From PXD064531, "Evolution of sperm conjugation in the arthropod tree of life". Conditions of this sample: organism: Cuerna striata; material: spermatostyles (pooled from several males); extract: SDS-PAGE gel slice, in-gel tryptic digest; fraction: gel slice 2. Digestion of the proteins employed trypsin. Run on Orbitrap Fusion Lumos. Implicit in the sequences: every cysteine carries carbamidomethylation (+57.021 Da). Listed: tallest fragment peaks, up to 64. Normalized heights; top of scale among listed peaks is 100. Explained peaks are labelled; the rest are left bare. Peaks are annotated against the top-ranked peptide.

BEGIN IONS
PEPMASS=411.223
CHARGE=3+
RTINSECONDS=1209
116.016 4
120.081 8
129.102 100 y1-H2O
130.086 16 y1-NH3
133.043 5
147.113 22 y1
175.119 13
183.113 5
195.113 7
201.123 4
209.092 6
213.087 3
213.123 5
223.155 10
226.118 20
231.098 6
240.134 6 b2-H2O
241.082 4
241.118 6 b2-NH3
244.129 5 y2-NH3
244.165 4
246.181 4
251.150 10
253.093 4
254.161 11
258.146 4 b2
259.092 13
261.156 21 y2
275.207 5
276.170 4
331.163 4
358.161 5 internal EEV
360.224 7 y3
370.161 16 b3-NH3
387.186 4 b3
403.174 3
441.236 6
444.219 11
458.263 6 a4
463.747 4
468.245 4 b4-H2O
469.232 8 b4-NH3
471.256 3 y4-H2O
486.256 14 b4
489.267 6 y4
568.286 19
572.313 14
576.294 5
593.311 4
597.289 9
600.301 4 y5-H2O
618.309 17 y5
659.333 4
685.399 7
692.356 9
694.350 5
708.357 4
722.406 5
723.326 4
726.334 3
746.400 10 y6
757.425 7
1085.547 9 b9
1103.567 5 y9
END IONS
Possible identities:
* KEEVKEEVNK [confident]
Chemical formula: C52H90N14O20
Calculated mass: 1230.6456 Da
Share of listed intensity explained: 51%
Cleavages seen: 9 of 9
Source protein: Uncharacterized protein (g.30520, A0A1B6EWJ2)
Location: 265-274
Stretches of unproven order: none